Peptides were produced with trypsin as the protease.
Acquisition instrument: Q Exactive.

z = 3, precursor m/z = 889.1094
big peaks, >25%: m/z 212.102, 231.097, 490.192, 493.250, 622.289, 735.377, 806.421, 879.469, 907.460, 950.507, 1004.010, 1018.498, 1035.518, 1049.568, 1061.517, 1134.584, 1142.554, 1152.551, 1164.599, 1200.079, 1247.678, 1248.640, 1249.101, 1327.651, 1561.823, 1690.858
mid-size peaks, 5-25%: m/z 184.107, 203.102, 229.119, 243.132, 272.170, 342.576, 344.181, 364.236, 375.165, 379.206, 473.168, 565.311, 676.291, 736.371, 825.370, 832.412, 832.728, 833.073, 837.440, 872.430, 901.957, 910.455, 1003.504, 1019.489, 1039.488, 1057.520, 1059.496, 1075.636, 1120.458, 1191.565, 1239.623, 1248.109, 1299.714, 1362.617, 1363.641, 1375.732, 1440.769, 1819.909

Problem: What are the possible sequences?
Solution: AVPNYDSVEEGEKLVQTALENFGR - 0.99

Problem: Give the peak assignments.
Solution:
- 1035.518: y9+
- 1134.584: y10+
- 907.460: y8+
- 212.102: internal PN
- 1247.678: y11+
- 806.421: y7+
- 735.377: y6+
- 1004.010: y18++ isotope
- 622.289: y5+
- 490.192: internal PNYD
- 1561.823: y14+
- 493.250: y4+
- 1142.554: y20++
- 1690.858: y15+
- 1018.498: y9-NH3+
- 1003.504: y18++
- 375.165: internal PNY
- 910.455: y16++
- 184.107: internal PN-CO
- 229.119: internal VE
- 1248.109: y22++
- 1819.909: y16+
- 676.291: internal PNYDSV
- 379.206: y3+
- 837.440: y15-NH3++
- 243.132: internal LE
- 901.957: y16-NH3++

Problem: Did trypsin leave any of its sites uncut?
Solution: 1, on the C-terminal side of K13.

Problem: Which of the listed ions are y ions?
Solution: y3, y4, y5, y6, y7, y8, y9, y10, y11, y14, y15, y16, y18, y20 and y22.

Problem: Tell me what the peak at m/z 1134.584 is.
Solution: m/z 1134.584 is identified as y10+, representing the last 10 residues (VQTALENFGR), charge 1+.